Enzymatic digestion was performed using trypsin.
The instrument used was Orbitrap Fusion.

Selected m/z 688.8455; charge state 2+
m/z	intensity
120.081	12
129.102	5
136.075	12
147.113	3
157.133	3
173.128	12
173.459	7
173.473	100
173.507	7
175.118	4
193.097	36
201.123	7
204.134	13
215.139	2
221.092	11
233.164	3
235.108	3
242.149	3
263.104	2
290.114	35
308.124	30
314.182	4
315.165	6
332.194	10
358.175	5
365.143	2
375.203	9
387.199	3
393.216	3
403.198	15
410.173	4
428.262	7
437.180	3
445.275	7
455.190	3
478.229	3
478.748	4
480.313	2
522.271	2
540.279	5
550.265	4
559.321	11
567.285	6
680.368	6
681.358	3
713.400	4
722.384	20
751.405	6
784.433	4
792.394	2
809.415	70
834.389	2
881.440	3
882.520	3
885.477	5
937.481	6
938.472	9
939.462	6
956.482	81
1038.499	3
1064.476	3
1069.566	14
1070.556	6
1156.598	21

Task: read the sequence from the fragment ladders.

The precursor at m/z 688.8455 with charge 2+ has a neutral mass of 1375.676 Da.

The y series goes from the C-terminus, and its starting value is water plus a proton (19.018):
y1 147.113: +128.095 = K
y2 204.134: +57.021 = G
y3 332.194: +128.060 = Q
y4 445.275: +113.081 = L/I
y5 559.321: +114.046 = N
y6 722.384: +163.063 = Y
y7 809.415: +87.031 = S
y8 956.482: +147.067 = F
y9 1069.566: +113.084 = L/I
y10 1156.598: +87.032 = S
End of the y ladder to MH+: 220.09 = a gap (could be G + Y, in either order)

b ladder from the N-terminus, baseline proton = 1.007:
b2 221.092: +220.085 = a gap (could be G + Y, in either order)
b3 308.124: +87.032 = S

Reading, N- to C-terminus: [gap 220.085]SLFSYNLQGK (unresolved stretches are given as masses). Each L may be isoleucine.

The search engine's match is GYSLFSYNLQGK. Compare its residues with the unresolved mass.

220.085: GY, 220.085 by calculation
The peptide's calculated mass is 1375.677 Da.

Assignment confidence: near certain
Labelled peaks: y1 (147.11) | y2 (204.13) | y3 (332.19) | y4 (445.28) | y5 (559.32) | y6 (722.38) | y7 (809.42) | y8 (956.48) | y8^2 (478.75) | y9 (1069.57) | y10 (1156.60) | b2 (221.09) | b3 (308.12) | y1-H2O (129.10) | y3-H2O (314.18) | y3-NH3 (315.17) | y7-NH3 (792.39) | y8-H2O (938.47) | y8-NH3 (939.46) | b3-H2O (290.11) | b4-H2O (403.20) | b5-H2O (550.27) | a2 (193.10) | internal SL-CO (173.13) | internal SL (201.12) | internal FS (235.11) | internal LQ (242.15) | internal SYN (365.14) | internal SYNL (478.23) | imm(F) (120.08) | imm(Y) (136.08)